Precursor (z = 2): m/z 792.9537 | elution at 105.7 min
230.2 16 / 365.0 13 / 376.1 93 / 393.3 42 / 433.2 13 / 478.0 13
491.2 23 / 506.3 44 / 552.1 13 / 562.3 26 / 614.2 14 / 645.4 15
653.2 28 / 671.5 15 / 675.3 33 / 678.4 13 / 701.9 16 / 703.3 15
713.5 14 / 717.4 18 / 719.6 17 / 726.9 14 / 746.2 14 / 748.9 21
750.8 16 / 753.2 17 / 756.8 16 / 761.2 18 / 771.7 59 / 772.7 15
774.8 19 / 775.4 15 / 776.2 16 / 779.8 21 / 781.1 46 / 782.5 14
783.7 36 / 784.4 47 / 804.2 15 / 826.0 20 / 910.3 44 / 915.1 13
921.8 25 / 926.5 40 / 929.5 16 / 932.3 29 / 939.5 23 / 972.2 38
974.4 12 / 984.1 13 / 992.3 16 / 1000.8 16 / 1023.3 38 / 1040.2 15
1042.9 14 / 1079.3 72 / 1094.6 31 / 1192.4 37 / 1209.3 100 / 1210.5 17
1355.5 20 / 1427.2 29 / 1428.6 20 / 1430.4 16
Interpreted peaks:
- b8, 1209.3
- y1, 376.1
- y7, 1079.3
- b4, 781.1
- b5, 910.3
- b2, 506.3
- b1, 393.3
- b6, 1023.3
- y8, 1192.4
- prec-H2O^2, 783.7
- y4, 675.3
- b7, 1094.6
- y6, 932.3
- b3, 653.2
- y3, 562.3
- y2, 491.2
- b8 isotope, 1210.5
- y5, 804.2
- a1, 365.0
- a2, 478.0
Assignment: (tmt)-YIFQELADK(tmt)
Chance of being right: 0.99
Modifications: a TMT 6/10/11-plex tag on the N-terminus and a TMT 6/10/11-plex tag on K9
Chemical formula: C69[13C]8H119N13[15N]2O20
Monoisotopic mass: 1583.8965 Da
Intensity explained: 48%
Backbone bonds with an ion: 8 of 8
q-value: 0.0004
Precursor neutral mass: 1583.893 Da
Order not shown by the fragments: none

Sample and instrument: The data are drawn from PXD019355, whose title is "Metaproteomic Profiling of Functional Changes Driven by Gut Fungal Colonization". Sample source (organism): Mus musculus. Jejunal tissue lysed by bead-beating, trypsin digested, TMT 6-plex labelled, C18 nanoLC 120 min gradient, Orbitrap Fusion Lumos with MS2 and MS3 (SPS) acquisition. Sample conditions: material: jejunal tissue. The protease here was trypsin. The fragmentation method was CID, and the measurements were made on Orbitrap Fusion Lumos. Fragment tolerance: 0.5 m/z.